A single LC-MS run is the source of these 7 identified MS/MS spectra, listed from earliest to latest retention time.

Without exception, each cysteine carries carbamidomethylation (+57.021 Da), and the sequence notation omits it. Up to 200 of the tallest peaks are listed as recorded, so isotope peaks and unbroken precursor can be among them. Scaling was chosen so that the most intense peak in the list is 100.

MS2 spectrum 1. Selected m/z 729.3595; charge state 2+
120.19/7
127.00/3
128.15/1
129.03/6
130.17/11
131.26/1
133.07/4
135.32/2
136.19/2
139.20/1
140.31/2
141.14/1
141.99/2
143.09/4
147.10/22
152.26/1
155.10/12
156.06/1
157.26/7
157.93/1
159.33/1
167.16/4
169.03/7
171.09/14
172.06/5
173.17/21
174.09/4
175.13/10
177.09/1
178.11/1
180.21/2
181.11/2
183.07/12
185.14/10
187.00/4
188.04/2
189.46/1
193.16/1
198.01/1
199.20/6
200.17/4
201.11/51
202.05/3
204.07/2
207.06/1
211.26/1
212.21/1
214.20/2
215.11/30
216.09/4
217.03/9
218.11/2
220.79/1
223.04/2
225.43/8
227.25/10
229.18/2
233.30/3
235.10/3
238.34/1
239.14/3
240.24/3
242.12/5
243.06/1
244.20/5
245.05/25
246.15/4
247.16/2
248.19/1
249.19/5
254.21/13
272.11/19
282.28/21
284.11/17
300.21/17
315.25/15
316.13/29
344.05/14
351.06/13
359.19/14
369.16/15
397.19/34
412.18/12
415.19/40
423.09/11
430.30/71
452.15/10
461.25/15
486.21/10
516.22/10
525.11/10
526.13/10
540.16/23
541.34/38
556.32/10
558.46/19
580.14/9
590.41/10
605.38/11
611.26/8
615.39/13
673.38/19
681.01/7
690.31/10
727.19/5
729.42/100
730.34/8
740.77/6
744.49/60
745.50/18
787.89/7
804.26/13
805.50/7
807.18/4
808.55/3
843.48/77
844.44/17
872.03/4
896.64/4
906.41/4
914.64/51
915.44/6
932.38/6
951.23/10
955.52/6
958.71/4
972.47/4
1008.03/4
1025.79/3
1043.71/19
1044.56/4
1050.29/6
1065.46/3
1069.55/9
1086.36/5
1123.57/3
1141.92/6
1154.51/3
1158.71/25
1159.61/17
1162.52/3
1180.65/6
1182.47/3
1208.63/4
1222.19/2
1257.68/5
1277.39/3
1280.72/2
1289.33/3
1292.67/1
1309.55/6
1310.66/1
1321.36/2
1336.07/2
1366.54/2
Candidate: EAVDEAVADQPSVK
How sure: 99%
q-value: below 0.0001
Protein: Acetyl-coenzyme A synthetase (acsA, A0R5G1)
Precursor neutral mass: 1456.704 Da
Peak identities:
- 147.10: y1+
- 173.17: a2+
- 183.07: b2-H2O+
- 201.11: b2+
- 229.18: y2-NH3+
- 272.11: a3+
- 300.21: b3+
- 315.25: y3-H2O+
- 397.19: b4-H2O+
- 415.19: b4+
- 430.30: y4+
- 516.22: a5+
- 541.34: y5-NH3+
- 558.46: y5+
- 615.39: b6+
- 673.38: y6+
- 744.49: y7+
- 745.50: y7+ 13C
- 843.48: y8+
- 844.44: y8+ 13C
- 914.64: y9+
- 915.44: y9+ 13C
- 1043.71: y10+
- 1044.56: y10+ 13C
- 1158.71: y11+
- 1159.61: y11+ 13C
- 1257.68: y12+

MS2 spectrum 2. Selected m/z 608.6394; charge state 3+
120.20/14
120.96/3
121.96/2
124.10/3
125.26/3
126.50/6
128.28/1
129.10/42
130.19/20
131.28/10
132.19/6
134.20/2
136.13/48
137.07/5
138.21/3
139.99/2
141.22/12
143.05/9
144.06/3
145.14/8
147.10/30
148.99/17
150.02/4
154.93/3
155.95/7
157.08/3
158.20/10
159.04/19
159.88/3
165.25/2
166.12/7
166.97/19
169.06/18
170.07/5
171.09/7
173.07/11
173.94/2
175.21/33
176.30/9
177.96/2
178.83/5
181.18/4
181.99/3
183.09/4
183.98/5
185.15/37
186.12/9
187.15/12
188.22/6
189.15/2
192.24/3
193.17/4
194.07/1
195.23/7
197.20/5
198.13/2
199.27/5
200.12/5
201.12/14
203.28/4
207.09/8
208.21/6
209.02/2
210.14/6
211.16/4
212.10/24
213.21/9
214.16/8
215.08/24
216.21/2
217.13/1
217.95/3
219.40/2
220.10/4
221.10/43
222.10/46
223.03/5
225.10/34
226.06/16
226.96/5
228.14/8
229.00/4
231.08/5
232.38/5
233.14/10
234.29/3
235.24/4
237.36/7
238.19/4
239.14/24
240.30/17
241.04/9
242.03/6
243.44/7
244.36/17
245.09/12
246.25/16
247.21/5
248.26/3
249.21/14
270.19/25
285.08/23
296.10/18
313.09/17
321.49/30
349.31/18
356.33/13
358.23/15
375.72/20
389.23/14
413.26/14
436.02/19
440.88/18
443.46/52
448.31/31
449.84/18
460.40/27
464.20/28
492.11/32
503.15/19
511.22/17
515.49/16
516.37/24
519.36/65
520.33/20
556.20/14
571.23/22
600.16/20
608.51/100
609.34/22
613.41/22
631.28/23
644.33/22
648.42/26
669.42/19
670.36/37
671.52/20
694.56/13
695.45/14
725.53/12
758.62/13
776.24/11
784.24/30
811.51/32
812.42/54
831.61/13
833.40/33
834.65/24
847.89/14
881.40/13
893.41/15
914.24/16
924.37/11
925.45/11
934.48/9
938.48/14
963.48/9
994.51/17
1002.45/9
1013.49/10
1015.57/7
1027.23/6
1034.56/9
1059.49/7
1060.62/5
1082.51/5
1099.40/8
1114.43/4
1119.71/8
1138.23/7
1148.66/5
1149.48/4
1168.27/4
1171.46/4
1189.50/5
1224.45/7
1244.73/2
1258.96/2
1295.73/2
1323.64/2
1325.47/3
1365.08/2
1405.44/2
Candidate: EQFDRPIGSFQAVSSR
How sure: 99%
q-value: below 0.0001
Protein: Acyl-CoA dehydrogenase (MSMEG_5907, A0R4P5)
Precursor neutral mass: 1822.896 Da
Peak identities:
- 120.20: immonium F
- 158.20: y1-NH3+
- 175.21: y1+
- 349.31: y3+
- 448.31: y4+
- 519.36: y5+
- 784.24: y14++
- 847.89: y15++
- 881.40: y8+
- 938.48: y9+
- 1148.66: y11+
- 1149.48: y11+ 13C

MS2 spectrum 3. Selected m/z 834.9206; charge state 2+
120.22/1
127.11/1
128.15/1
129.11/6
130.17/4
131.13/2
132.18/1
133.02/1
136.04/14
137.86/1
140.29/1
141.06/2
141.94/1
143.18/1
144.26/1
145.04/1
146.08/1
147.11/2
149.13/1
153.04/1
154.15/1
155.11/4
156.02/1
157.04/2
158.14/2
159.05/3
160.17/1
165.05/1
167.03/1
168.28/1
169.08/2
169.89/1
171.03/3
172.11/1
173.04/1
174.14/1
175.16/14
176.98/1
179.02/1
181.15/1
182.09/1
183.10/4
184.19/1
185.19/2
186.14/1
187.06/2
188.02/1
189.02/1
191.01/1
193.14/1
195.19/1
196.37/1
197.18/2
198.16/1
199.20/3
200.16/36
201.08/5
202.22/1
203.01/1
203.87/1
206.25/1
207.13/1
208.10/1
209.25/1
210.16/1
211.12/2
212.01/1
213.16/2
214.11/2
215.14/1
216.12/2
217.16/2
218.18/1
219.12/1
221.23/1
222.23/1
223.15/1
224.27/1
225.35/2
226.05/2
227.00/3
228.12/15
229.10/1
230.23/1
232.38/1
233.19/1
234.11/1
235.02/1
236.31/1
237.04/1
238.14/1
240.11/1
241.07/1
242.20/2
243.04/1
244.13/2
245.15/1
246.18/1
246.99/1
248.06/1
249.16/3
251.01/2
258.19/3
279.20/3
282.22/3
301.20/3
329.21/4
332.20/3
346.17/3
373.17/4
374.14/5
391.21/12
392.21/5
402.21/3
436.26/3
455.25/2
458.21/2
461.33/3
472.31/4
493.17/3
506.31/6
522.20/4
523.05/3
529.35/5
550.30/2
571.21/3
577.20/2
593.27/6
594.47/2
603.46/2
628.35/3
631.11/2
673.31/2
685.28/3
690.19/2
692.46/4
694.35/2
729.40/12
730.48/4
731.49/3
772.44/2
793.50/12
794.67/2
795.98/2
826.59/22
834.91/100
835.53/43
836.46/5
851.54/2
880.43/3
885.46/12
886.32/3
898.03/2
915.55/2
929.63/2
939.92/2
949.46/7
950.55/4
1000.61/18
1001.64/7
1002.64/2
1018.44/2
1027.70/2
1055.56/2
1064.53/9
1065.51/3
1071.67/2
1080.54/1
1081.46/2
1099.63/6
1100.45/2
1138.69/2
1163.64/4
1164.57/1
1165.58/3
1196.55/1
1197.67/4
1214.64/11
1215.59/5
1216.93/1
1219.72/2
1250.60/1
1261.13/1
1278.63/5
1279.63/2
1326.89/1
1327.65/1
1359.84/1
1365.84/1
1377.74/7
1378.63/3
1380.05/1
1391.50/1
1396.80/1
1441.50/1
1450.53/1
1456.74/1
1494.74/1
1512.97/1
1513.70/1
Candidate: RGEELGFGTAFISER
How sure: 99%
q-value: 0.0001
Precursor neutral mass: 1667.827 Da
Peak identities:
- 120.22: immonium F
- 129.11: a1+
- 158.14: y1-NH3+
- 175.16: y1+
- 197.18: b2-NH3+
- 214.11: b2+
- 373.17: y3-H2O+
- 374.14: y3-NH3+
- 391.21: y3+
- 455.25: b4-NH3+
- 472.31: b4+
- 772.44: b7-NH3+
- 880.43: y8+
- 1000.61: b10-H2O+
- 1001.64: b10-H2O+ 13C
- 1018.44: b10+
- 1165.58: b11+
- 1197.67: y11+
- 1278.63: b12+
- 1279.63: b12+ 13C

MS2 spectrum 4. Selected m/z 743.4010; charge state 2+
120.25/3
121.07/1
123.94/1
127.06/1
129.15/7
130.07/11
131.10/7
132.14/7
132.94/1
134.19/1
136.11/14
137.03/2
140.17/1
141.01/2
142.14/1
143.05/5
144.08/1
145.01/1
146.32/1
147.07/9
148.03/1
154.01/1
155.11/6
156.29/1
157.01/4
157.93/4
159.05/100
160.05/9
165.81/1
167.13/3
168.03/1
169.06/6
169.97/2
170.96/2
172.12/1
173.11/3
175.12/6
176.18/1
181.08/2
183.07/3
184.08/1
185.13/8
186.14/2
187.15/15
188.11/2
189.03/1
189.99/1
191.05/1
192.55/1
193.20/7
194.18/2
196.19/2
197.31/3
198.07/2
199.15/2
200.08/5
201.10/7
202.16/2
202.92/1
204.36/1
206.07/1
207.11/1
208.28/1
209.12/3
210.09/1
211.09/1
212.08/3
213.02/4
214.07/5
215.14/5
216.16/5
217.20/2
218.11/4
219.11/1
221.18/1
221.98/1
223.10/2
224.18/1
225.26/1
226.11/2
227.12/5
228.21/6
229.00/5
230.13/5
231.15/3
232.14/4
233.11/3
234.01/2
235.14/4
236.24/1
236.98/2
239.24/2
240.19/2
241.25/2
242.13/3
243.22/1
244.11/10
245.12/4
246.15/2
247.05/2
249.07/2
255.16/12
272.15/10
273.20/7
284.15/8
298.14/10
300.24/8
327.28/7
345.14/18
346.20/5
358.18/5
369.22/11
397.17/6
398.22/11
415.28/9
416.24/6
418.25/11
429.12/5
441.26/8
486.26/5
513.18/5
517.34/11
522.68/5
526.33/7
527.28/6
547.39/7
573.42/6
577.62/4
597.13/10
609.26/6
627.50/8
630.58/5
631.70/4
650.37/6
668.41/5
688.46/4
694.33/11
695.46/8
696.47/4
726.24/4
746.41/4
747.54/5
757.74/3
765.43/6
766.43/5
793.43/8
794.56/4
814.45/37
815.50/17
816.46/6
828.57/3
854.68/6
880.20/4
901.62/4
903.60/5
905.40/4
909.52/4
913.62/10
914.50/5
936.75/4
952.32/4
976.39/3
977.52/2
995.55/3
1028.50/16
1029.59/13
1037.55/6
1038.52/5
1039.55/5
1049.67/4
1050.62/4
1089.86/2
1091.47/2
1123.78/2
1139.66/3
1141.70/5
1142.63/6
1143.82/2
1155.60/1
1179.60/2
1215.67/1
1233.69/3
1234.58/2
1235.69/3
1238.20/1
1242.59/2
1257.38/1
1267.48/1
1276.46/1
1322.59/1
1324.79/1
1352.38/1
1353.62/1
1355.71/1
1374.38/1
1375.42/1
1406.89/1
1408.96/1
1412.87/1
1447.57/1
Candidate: SAWLDVPSLVEAAK
How sure: 99%
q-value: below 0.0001
Protein: Biotin synthase (bioB, A0QX70)
Precursor neutral mass: 1484.787 Da
Peak identities:
- 130.07: y1-NH3+
- 147.07: y1+
- 200.08: y2-H2O+
- 201.10: y2-NH3+
- 218.11: y2+
- 272.15: y3-NH3+
- 345.14: b3+
- 418.25: y4+
- 517.34: y5+
- 814.45: y8+
- 815.50: y8+ 13C
- 913.62: y9+
- 914.50: y9+ 13C
- 1028.50: y10+
- 1029.59: y10+ 13C
- 1050.62: b10-H2O+
- 1141.70: y11+

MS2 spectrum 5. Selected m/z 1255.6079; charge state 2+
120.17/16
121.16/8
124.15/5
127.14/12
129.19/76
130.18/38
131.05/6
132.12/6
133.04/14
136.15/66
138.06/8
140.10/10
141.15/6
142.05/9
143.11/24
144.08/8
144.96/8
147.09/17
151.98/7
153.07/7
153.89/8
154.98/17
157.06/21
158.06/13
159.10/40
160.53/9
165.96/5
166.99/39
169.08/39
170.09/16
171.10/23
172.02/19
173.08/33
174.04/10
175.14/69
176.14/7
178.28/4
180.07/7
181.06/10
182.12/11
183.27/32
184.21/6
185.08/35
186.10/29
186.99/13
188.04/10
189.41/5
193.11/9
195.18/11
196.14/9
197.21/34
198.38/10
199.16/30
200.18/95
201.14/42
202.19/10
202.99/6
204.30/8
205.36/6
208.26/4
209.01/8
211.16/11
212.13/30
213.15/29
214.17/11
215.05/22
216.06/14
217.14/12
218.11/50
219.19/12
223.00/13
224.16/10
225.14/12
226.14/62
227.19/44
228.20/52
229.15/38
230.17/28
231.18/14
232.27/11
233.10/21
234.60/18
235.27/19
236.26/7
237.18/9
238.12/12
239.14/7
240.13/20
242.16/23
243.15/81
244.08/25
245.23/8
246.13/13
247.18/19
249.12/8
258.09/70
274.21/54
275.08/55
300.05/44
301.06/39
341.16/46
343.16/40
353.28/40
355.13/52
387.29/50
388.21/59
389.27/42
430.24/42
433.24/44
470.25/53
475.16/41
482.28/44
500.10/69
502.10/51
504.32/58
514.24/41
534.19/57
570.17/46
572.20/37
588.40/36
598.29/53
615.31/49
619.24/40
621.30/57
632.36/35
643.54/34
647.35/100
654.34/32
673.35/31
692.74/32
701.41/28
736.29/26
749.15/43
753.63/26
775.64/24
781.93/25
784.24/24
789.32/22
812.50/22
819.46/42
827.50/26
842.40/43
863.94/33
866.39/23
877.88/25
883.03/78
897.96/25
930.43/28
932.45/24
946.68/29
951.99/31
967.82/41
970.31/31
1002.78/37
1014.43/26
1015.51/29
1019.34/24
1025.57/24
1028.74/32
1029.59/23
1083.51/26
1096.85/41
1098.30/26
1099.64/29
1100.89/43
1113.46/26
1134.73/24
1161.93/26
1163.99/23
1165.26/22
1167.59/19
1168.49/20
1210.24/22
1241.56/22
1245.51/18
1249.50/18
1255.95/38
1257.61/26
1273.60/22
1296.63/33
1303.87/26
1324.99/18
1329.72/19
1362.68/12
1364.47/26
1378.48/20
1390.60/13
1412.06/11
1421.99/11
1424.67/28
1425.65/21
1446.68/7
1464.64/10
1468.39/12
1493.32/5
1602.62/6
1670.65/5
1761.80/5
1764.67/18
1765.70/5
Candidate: LEFDAAVPKDPEIDFSDAFEVR
How sure: 90%
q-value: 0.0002
Protein: Acyl-CoA thioesterase (MSMEI_6047, I7FUC6)
Precursor neutral mass: 2509.201 Da
Peak identities:
- 120.17: immonium F
- 175.14: y1+
- 225.14: b2-H2O+
- 243.15: b2+
- 274.21: y2+
- 621.30: y5+
- 647.35: b6+
- 736.29: y6+
- 883.03: y15++
- 932.45: y16++
- 1134.73: y20++
- 1424.67: y12+

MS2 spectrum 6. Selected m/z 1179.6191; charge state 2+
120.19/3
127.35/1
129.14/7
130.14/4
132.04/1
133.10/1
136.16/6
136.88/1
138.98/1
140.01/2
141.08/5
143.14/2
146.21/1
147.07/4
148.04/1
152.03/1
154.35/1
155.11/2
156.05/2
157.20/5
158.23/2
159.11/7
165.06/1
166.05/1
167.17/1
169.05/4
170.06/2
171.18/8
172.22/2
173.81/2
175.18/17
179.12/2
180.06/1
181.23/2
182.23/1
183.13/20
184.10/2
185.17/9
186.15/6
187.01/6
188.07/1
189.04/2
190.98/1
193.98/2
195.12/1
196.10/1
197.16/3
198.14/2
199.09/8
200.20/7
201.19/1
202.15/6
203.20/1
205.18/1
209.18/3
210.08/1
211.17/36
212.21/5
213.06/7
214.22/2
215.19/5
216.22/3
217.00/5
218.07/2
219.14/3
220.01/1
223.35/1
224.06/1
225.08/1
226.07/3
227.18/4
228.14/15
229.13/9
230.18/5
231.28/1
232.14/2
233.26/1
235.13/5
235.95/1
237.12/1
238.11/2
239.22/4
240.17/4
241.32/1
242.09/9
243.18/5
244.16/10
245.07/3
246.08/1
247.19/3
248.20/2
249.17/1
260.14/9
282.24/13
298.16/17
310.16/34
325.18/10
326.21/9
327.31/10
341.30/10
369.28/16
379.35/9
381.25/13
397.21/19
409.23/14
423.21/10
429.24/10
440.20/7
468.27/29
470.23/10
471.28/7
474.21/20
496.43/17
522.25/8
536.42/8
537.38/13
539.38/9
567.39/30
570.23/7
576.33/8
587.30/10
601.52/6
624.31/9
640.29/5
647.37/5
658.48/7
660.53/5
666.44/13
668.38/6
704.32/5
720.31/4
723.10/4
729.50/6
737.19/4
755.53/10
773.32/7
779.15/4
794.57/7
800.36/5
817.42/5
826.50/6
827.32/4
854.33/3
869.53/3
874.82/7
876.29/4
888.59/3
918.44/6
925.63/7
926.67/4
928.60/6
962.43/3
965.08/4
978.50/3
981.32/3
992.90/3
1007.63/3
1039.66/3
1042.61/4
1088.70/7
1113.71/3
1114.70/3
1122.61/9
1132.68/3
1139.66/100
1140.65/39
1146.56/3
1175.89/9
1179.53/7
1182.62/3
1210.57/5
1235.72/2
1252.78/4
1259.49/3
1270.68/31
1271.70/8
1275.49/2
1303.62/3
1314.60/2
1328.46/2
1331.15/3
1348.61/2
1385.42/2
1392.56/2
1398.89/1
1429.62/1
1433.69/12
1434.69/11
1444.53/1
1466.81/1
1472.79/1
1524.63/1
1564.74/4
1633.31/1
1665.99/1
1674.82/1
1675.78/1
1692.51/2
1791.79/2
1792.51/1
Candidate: AVSPLVVQMYMPNGAAAAIGLER
How sure: 99%
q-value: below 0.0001
Protein: 3-oxoacyl-[acyl-carrier-protein] synthase 2 (MSMEG_4328, A0R0B5)
Precursor neutral mass: 2357.224 Da
Peak identities:
- 136.16: immonium Y
- 143.14: a2+
- 157.20: y1-H2O+
- 171.18: b2+
- 175.18: y1+
- 327.31: a4+
- 468.27: b5+
- 474.21: y4+
- 539.38: a6+
- 567.39: b6+
- 587.30: y5+
- 658.48: y6+
- 666.44: b7+
- 729.50: y7+
- 794.57: b8+
- 925.63: b9+
- 926.67: b9+ 13C
- 928.60: y10+
- 1042.61: y11+
- 1088.70: b10+
- 1122.61: y12-NH3+
- 1139.66: y12+
- 1140.65: y12+ 13C
- 1270.68: y13+
- 1271.70: y13+ 13C
- 1433.69: y14+
- 1434.69: y14+ 13C
- 1564.74: y15+

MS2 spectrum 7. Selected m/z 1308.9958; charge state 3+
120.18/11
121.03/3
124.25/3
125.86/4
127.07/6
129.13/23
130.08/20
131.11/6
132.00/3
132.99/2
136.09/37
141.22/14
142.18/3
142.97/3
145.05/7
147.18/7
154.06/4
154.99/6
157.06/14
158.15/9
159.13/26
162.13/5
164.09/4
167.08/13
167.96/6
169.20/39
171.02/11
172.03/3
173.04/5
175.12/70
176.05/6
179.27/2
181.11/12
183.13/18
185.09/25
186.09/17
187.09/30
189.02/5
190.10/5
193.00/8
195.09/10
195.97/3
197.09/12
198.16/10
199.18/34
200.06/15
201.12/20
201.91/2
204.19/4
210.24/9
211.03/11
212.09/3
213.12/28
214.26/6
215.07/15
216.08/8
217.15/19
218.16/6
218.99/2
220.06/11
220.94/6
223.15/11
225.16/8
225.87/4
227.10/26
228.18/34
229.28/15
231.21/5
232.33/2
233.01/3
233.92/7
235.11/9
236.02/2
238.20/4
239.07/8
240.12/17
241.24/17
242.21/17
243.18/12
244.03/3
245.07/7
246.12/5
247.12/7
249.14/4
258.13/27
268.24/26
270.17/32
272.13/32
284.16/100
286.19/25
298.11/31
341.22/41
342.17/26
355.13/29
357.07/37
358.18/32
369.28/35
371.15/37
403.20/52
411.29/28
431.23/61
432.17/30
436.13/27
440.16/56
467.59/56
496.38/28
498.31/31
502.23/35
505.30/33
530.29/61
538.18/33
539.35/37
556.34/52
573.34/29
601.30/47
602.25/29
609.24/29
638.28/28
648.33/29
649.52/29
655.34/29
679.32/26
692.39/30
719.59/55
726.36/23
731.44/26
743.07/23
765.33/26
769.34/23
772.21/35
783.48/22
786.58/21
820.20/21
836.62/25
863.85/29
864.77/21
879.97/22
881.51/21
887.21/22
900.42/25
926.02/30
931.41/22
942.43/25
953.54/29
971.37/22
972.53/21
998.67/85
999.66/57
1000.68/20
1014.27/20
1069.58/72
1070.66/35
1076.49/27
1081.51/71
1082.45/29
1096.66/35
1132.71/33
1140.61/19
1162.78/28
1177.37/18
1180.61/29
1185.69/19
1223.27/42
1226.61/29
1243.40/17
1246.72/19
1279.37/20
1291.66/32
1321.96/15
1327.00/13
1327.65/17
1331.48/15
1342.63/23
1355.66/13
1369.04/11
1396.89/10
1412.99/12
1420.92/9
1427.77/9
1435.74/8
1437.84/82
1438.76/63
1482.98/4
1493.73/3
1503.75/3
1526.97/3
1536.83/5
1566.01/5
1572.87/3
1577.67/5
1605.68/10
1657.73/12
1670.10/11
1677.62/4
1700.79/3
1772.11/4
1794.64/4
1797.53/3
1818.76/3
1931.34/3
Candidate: VVTANAVGAYADYCVAPADFVAYVPDGVAPEAVASALLK
How sure: 90%
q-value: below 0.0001
Precursor neutral mass: 3923.966 Da
Peak identities:
- 120.18: immonium F
- 129.13: y1-H2O+
- 136.09: immonium Y
- 147.18: y1+
- 181.11: b2-H2O+
- 199.18: b2+
- 242.21: y2-H2O+
- 272.13: a3+
- 371.15: b4+
- 539.35: b6-NH3+
- 556.34: b6+
- 638.28: b7-NH3+
- 655.34: b7+
- 719.59: y15++
- 783.48: b9+
- 998.67: y10+
- 999.66: y10+ 13C
- 1069.58: y11+
- 1070.66: y11+ 13C
- 1132.71: b12+
- 1437.84: y15+
- 1438.76: y15+ 13C
- 1503.75: b30-H2O++

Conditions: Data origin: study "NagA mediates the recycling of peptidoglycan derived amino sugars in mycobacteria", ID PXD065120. Species of origin: Mycolicibacterium smegmatis. Recorded for this sample: material: whole cells; medium: Middlebrook 7H9; time: mid-exponential phase (OD600 0.8); genotype: wild type. The proteins were cleaved with trypsin. Mass spectrometer: Orbitrap Fusion. Fragment m/z values are accurate only to about 0.5.